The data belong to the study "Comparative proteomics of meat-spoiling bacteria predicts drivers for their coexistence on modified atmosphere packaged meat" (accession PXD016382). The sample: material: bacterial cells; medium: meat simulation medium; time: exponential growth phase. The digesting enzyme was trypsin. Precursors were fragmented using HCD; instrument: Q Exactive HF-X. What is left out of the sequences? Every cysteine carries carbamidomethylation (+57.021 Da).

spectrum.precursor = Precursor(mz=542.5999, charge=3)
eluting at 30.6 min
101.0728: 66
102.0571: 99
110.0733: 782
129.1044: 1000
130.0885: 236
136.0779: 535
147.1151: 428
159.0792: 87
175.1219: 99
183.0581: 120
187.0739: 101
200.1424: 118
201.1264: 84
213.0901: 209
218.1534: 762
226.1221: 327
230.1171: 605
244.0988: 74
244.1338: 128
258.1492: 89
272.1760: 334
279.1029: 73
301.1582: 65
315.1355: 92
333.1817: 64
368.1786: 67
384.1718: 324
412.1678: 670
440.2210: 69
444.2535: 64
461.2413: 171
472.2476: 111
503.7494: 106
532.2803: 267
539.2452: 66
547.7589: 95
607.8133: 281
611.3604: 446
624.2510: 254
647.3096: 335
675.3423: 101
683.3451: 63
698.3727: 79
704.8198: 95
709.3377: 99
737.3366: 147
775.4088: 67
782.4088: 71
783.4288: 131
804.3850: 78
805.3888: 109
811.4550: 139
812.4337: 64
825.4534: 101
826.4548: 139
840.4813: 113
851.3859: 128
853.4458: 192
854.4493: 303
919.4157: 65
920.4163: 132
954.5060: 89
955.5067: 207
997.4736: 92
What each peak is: 147.1151 (y1 +K) | 218.1534 (y2 +A) | 333.1817 (y3 +D) | 461.2413 (y5 +GA) | 532.2803 (y6 +A) | 647.3096 (y7 +D) | 775.4088 (y8 +K) | 607.8133 (y12++) | 412.1678 (b3 +(pyro)-QYH) | 624.2510 (b5 +PD) | 737.3366 (b6 +I) | 851.3859 (b7 +N) | 547.7589 (b9++ +KD) | 704.8198 (b13++) | 129.1044 (y1-H2O) | 130.0885 (y1-NH3) | 200.1424 (y2-H2O) | 201.1264 (y2-NH3) | 539.2452 (b9-NH3++) | 384.1718 (a3) | 709.3377 (a6) | 159.0792 (internal DA-CO) | 187.0739 (internal DA) | 213.0901 (internal PD) | 244.0988 (internal DAG) | 244.1338 (internal KD) | 315.1355 (internal DAGA) | 440.2210 (internal PDIN) | 683.3451 (internal PDINKD) | 101.0728 (immonium Q) | 110.0733 (immonium H) | 136.0779 (immonium Y)
Match: (pyro)-QYHPDINKDAGADAK
How sure: 99%
Elemental formula: C70H104N20O25 | Monoisotopic mass: 1624.7481 Da | Error: +18.3 ppm | Intensity explained: 62% | Backbone bonds with an ion: 10 of 14 | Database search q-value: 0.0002 | Protein: Chaperone protein DnaJ (dnaJ, A0A1D2LEQ7) | Residues: 31-45 | Precursor neutral mass: 1624.778 Da | Order taken from the database: Q1-H3, P4-D5, G11-A12